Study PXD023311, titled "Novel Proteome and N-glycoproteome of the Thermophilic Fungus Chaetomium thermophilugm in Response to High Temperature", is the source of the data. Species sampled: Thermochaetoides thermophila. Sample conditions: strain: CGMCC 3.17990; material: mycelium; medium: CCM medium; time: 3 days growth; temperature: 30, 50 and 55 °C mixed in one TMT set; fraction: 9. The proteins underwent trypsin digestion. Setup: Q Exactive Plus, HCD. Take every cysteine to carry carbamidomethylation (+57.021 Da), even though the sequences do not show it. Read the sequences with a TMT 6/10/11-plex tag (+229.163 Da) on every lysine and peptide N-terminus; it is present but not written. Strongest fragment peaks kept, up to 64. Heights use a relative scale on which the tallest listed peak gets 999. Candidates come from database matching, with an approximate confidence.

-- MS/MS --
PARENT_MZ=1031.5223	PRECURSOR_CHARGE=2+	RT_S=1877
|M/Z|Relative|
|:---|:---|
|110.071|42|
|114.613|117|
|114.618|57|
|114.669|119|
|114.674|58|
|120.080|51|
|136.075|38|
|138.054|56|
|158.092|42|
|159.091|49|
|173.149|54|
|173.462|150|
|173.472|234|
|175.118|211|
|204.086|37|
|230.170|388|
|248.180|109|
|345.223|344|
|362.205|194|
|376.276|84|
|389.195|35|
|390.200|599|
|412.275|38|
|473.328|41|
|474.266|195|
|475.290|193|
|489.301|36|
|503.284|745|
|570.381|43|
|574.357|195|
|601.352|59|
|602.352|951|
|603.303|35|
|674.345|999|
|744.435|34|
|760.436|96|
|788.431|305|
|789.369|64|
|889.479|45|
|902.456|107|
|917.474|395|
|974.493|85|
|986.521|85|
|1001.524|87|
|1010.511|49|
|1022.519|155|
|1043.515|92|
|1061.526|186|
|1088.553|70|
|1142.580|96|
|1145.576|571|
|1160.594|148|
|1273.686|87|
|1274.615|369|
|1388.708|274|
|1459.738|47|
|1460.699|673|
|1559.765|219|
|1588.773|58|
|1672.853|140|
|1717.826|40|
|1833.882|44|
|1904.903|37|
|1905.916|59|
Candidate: CLVWEGSVLDAEEGIR
Posterior probability: 99%
Close rivals: none
Modifications: only the fixed ones; Monoisotopic mass: 2061.0404 Da; Error: -5.0 ppm; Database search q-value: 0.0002; Source protein: Citrate synthase (CTHT_0008530, G0S029); Location: 86-101; Organism: Chaetomium thermophilum; Order taken from the database: G14-I15
Interpreted peaks: 175.118 -> y1 | 345.223 -> y3 | 474.266 -> y4 | 603.303 -> y5 | 674.345 -> y6 | 789.369 -> y7 | 902.456 -> y8 | 1001.524 -> y9 | 1088.553 -> y10 | 1145.576 -> y11 | 1274.615 -> y12 | 1460.699 -> y13 | 1559.765 -> y14 | 1672.853 -> y15 | 390.200 -> b1 | 503.284 -> b2 | 602.352 -> b3 | 788.431 -> b4 | 917.474 -> b5 | 974.493 -> b6 | 1061.526 -> b7 | 1160.594 -> b8 | 1273.686 -> b9 | 1388.708 -> b10 | 1459.738 -> b11 | 1588.773 -> b12 | 1717.826 -> b13 | 158.092 -> y1-NH3 | 1043.515 -> b7-H2O | 1142.580 -> b8-H2O | 362.205 -> a1 | 475.290 -> a2 | 574.357 -> a3 | 760.436 -> a4 | 889.479 -> a5 | 1022.519 -> parent-H2O++ | 159.091 -> Imm-W | 230.170 -> tag ion